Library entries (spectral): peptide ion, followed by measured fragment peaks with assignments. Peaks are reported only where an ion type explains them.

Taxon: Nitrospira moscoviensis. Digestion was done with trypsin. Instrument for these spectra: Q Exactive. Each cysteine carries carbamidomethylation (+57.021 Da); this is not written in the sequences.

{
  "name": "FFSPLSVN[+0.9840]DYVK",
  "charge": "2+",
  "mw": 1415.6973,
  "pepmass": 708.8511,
  "Mz": [120.080,267.148,129.102,639.293,825.389,295.143,183.148,524.274,147.112,298.175,136.075,280.164,157.096,211.143,185.092,738.359,394.122,246.180,382.172,938.466,409.242,235.107,201.122,187.107,130.086,518.267,173.128,493.192,1122.544,627.295,279.094],
  "relInt": [100,41,20,19,19,16,15,13,13,11,10,9,9,8,8,7,6,6,6,5,5,5,5,5,4,4,4,3,3,3,2],
  "ion": ["Imm-F","a2","y1-H2O","y5","y7","b2","int(PL-CO)","y4","y1","int(SPL)","Imm-Y","int(SPL-H2O)","int(SP-CO)","int(PL)","int(SP)","y6","int(N[+0.9840]DY)","y2","b3","y8","y3","int(FS)","int(LS)","int(SV)","y1-NH3","y9(2+)","int(LS-CO)","int(VN[+0.9840]DY)","y10","int(PLSVN[+0.9840]D)","int(DY)"]
}
Certainty: near certain, 99%